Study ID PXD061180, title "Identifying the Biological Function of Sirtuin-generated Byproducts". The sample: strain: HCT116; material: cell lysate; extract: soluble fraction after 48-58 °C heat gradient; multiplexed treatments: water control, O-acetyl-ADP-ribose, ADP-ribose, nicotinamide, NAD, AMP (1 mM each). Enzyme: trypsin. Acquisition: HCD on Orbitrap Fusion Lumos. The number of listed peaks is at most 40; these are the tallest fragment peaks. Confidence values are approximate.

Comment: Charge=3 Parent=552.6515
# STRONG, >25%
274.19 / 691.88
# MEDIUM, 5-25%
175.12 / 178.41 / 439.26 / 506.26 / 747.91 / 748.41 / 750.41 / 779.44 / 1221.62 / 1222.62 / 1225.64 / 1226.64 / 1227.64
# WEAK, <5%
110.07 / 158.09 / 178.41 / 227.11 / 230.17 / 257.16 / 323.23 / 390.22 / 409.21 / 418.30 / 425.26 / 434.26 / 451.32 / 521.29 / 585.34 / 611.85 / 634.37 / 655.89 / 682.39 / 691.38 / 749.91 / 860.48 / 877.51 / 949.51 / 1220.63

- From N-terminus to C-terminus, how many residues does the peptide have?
  Residues: 12.

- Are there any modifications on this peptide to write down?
  Yes. To report: a TMTpro tag on the N-terminus.

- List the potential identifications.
  (+304.21)-ESISRPPPVDVR, probability 0.99

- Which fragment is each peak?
  175.12: y1+
274.19: y2+
585.34: y5+
682.39: y6+
779.44: y7+
390.22: y7++
611.85: y11++
434.26: b1+
521.29: b2+
634.37: b3+
877.51: b5+
439.26: b5++
691.88: b10++
158.09: y1-NH3+
257.16: y2-NH3+
860.48: b5-NH3+
409.21: int PPVD
506.26: int PPPVD

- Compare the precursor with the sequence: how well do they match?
  With a calculated m/z of 552.6515, the error comes to 0.0 ppm.

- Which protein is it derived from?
  SR-related and CTD-associated factor 8 (SCAF8, Q9UPN6), residues 1025 to 1036.

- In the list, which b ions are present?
  b1, b2, b3, b5 and b10.

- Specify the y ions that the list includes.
  y1, y2, y5, y6, y7 and y11.